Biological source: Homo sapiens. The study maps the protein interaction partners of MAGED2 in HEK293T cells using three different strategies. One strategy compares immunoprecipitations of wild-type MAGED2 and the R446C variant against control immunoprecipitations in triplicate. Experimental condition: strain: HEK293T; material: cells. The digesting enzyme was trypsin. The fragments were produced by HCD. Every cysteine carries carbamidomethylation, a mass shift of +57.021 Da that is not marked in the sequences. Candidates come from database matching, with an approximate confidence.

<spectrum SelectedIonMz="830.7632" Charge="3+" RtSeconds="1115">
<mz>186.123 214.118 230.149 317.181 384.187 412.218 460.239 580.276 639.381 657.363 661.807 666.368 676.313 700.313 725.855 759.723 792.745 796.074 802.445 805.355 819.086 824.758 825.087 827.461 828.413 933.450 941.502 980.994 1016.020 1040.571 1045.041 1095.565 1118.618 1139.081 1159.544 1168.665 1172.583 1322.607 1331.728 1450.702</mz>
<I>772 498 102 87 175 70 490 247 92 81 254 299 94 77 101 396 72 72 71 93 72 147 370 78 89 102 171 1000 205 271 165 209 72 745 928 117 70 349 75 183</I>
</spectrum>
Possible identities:
- NVSTKPSNIVKYPEKESEPSEK | 99%
PTMs: none
Source protein: E3 ubiquitin-protein ligase RBBP6 (RBBP6, Q7Z6E9)
Location: 1351-1372
Taxon: Homo sapiens
Precursor neutral mass: 2489.268 Da
Stretches of unproven order: P6-N8, P13-E14, S17-E18, P19-E21
Fragment assignments: {"460.239": "y4", "676.313": "y6", "805.355": "y7", "933.450": "y8", "1159.544": "y10", "580.276": "y10++", "1322.607": "y11", "661.807": "y11++", "1450.702": "y12", "725.855": "y12++", "980.994": "y17++", "1045.041": "y18++", "1095.565": "y19++", "1139.081": "y20++", "759.723": "y20+++", "792.745": "y21+++", "214.118": "b2", "828.413": "b8", "941.502": "b9", "1040.571": "b10", "1168.665": "b11", "1331.728": "b12", "666.368": "b12++", "1016.020": "b18++", "1172.583": "b21++", "384.187": "b4-H2O", "657.363": "b12-H2O++", "186.123": "a2", "824.758": "precursor-H2O+++", "825.087": "precursor-NH3+++", "230.149": "int TK", "317.181": "int STK", "412.218": "int PSNI", "639.381": "int PSNIVK", "700.313": "int PEKESE"}